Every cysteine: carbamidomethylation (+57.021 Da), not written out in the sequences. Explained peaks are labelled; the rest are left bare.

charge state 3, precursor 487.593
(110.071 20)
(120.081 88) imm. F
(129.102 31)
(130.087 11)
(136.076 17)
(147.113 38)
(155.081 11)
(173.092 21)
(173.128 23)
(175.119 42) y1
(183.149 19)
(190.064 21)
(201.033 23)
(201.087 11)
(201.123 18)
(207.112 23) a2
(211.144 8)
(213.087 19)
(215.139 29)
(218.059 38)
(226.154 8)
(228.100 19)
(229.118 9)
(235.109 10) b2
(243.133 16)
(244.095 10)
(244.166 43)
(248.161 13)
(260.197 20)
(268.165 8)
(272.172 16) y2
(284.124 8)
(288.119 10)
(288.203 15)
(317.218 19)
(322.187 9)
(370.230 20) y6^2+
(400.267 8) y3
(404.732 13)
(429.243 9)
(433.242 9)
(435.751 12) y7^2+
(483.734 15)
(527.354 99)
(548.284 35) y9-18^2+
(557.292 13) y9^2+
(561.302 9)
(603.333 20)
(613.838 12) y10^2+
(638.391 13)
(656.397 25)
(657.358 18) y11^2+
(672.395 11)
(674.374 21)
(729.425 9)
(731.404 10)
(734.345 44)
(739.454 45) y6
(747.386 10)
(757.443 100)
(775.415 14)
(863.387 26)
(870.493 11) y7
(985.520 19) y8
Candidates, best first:
1. FSLQDMPNKKPR: 0.99
PTMs: none
Monoisotopic mass: 1459.7606 Da
Share of listed intensity explained: 27%
Bond coverage: 9 of 11
Precursor neutral mass: 1459.757 Da

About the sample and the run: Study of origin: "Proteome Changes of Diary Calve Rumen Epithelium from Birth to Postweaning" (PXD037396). The sample originates from Bos taurus. Rumen epithelium ground in liquid nitrogen, lysed in urea buffer, reduced, alkylated, acetone precipitated, trypsin digested and C18 desalted. Label-free nanoLC-MS/MS on a C18 column with a Q Exactive HF, data-dependent top-40 HCD. Experimental condition: strain: Holstein; material: rumen epithelium. The enzyme used for digestion was trypsin. Precursors were fragmented using HCD; instrument: Q Exactive HF.